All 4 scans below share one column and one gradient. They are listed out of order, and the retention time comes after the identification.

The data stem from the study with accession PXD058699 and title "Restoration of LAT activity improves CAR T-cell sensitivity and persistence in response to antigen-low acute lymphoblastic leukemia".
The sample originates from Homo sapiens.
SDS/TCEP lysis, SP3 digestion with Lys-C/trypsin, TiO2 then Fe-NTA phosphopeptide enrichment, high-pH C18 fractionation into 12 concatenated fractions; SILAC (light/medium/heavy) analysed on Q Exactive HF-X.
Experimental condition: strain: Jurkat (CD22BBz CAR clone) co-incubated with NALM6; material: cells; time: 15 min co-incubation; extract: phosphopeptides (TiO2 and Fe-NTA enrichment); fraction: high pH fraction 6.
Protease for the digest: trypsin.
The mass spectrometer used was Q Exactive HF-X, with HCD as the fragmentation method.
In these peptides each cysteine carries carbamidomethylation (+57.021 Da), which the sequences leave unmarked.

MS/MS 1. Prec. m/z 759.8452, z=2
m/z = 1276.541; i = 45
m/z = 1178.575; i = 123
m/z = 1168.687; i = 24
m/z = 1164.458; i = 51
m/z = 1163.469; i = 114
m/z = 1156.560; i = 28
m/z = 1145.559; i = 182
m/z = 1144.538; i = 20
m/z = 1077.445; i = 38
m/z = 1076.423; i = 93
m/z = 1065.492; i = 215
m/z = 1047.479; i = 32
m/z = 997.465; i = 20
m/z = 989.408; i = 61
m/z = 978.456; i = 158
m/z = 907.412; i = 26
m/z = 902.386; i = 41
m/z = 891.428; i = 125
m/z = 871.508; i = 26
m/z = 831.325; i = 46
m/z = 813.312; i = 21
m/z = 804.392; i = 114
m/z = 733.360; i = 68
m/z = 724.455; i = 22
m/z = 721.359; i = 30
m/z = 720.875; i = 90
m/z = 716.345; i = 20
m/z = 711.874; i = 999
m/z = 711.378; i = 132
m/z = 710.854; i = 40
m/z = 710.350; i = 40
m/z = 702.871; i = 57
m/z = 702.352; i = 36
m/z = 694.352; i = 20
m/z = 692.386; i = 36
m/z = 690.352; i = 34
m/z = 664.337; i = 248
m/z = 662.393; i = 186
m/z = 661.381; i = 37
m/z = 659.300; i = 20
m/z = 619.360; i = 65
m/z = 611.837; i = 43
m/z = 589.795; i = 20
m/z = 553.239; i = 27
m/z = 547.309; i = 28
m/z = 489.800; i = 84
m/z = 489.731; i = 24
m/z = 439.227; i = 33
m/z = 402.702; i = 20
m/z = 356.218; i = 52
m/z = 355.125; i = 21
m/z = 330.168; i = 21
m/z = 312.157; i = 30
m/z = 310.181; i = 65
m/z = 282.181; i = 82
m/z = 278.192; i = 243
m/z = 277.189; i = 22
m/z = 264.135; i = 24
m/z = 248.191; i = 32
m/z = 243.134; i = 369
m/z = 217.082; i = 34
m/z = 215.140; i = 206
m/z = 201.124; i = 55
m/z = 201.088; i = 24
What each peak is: 310.181 y2 +ER(+6); 439.227 y3 +E; 664.337 y5 +PQ; 831.325 y6 +S(ph); 902.386 y7 +A; 989.408 y8 +S; 1076.423 y9 +S; 1163.469 y10 +S; 1276.541 y11 +L; 243.134 b2 +LE; 356.218 b3 +L; 733.360 y6-H3PO4; 813.312 y6-H2O; 804.392 y7-H3PO4; 402.702 y7-H3PO4^2+; 891.428 y8-H3PO4; 978.456 y9-H3PO4; 489.731 y9-H3PO4^2+; 1065.492 y10-H3PO4; 1178.575 y11-H3PO4; 589.795 y11-H3PO4^2+; 215.140 a2; 710.854 precursor-H3PO4^2+; 201.124 internal LS; 312.157 internal ELS-H2O; 330.168 internal ELS
Candidate: LELSSSAS(ph)PQEER(+6) (99%)
Recorded at 45.4 min

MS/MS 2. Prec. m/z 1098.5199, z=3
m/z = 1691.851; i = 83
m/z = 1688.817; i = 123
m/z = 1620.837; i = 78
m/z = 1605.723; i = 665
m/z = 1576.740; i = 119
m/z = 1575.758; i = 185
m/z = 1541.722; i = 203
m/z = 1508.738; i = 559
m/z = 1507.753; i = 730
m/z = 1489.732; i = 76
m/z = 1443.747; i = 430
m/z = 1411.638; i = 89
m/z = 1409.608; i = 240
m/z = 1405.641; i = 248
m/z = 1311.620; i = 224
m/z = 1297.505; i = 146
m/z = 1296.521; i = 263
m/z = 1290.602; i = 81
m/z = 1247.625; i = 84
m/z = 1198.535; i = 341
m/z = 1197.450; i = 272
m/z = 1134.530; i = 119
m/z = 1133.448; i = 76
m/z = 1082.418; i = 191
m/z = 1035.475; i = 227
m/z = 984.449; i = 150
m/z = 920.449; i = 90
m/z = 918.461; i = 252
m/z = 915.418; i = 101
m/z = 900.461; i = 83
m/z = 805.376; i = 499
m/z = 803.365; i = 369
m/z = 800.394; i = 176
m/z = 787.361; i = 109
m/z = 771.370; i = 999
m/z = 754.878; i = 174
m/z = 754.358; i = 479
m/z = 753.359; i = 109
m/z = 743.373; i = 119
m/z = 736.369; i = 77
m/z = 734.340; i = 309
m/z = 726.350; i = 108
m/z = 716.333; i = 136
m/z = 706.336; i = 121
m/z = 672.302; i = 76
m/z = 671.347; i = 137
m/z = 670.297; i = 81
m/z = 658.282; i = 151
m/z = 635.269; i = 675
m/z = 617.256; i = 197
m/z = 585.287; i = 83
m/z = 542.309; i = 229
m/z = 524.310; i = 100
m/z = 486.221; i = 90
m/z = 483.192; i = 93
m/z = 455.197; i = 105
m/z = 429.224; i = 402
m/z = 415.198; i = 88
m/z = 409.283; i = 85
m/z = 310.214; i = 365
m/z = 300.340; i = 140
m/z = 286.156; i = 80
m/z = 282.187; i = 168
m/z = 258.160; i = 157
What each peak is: 282.187 y2 +TR(+6); 429.224 y3 +M(ox); 542.309 y4 +I; 671.347 y5 +E; 800.394 y6 +E; 915.418 y7 +D; 1082.418 y8 +S(ph); 1197.450 y9 +D; 1296.521 y10 +V; 1409.608 y11 +L; 1605.723 y13 +PV; 803.365 y13^2+; 286.156 b2 +WV; 415.198 b3 +E; 658.282 b5 +EN; 771.370 b6 +I; 1290.602 b11; 1405.641 b12 +D; 1688.817 b15 +VAL; 984.449 y8-H3PO4; 1133.448 y9-CH4SO; 1198.535 y10-H3PO4; 1311.620 y11-H3PO4; 1507.753 y13-H3PO4; 1541.722 y13-CH4SO; 1620.837 y14-H3PO4; 1691.851 y15-H3PO4; 753.359 b6-H2O; 258.160 a2; 743.373 a6; 310.214 internal LPV; 409.283 internal PVLV; 486.221 internal EENI; 524.310 internal PVLVD; 635.269 internal PSSFTD
Candidate: WVEENIPSSFTDVALPVLVDS(ph)DEEIM(ox)TR(+6) (99%)
Recorded at 125.1 min

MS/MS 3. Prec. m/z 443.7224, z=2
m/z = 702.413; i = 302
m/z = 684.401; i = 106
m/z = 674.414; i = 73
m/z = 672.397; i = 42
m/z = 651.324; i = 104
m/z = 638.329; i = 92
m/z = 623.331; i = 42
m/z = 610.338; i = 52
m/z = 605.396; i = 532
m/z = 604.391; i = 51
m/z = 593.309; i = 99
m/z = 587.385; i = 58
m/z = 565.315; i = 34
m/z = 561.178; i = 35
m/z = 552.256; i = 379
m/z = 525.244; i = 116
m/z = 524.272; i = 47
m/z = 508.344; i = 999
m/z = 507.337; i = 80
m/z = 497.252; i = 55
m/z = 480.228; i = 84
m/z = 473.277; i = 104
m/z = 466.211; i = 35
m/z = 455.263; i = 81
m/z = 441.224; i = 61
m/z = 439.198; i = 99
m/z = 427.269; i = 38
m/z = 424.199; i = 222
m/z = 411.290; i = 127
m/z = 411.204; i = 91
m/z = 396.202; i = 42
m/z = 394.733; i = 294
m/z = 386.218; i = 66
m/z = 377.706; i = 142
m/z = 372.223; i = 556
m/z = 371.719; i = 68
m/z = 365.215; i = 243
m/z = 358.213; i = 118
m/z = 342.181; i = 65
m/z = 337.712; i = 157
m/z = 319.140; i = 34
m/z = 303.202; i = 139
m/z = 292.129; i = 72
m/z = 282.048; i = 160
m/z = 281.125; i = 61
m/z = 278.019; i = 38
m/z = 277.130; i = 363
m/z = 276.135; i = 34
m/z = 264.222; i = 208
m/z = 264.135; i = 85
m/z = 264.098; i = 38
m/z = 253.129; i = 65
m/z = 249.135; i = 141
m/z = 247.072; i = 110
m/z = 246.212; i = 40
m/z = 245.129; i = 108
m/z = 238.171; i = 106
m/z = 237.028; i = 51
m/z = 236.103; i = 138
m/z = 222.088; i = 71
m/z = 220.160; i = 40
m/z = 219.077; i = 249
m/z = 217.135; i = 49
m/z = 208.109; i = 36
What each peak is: 264.222 y2 +LK(+4); 411.290 y3 +F; 508.344 y4 +P; 605.396 y5 +P; 303.202 y5^2+; 282.048 b2 +NS(ph); 246.212 y2-H2O; 674.414 y6-H3PO4; 337.712 y6-H3PO4^2+; 281.125 b3-H3PO4; 525.244 b5-H3PO4; 638.329 b6-H3PO4; 394.733 precursor-H3PO4^2+; 342.181 internal PPF; 358.213 internal PFL; 455.263 internal PPFL
Candidate: NS(ph)PPFLK(+4) (99%)
Recorded at 54.8 min

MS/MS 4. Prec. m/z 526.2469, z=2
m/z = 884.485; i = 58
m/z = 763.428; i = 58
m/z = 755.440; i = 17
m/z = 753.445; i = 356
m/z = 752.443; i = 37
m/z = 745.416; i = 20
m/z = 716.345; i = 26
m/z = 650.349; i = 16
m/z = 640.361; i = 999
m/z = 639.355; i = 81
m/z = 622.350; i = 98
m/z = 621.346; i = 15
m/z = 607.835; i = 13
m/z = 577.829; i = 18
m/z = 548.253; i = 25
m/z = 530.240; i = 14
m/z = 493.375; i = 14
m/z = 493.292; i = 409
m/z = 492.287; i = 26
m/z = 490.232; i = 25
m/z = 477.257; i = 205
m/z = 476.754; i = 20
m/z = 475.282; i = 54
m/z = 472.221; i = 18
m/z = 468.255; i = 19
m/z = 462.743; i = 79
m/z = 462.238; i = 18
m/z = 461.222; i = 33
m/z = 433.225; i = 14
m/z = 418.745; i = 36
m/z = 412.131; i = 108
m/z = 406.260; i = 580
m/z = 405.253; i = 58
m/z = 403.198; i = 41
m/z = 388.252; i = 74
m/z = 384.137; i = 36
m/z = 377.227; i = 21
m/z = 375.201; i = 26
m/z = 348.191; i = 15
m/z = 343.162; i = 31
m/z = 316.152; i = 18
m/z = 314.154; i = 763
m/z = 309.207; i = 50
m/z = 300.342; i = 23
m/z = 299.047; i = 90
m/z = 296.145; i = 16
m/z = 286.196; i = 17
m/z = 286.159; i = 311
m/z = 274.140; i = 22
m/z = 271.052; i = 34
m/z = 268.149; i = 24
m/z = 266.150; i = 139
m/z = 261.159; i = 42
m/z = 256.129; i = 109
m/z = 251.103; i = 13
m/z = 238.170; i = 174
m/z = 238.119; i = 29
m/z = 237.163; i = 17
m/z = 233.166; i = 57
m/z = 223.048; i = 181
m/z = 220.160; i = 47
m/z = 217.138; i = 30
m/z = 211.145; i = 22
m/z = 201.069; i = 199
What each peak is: 238.170 y2 +SK(+4); 309.207 y3 +A; 406.260 y4 +P; 493.292 y5 +S; 640.361 y6 +F; 753.445 y7 +I; 377.227 y7^2+; 884.485 y8 +M; 299.047 b2 +S(ph)M; 412.131 b3 +I; 220.160 y2-H2O; 388.252 y4-H2O; 475.282 y5-H2O; 622.350 y6-H2O; 201.069 b2-H3PO4; 314.154 b3-H3PO4; 461.222 b4-H3PO4; 548.253 b5-H3PO4; 716.345 b7-H3PO4; 271.052 a2; 384.137 a3; 477.257 precursor-H3PO4^2+; 233.166 internal IF-CO; 238.119 internal SPA-H2O; 256.129 internal SPA; 261.159 internal IF; 343.162 internal SPAS; 348.191 internal IFS; 403.198 internal FSPA
Candidate: S(ph)MIFSPASK(+4) (99%)
Recorded at 62.4 min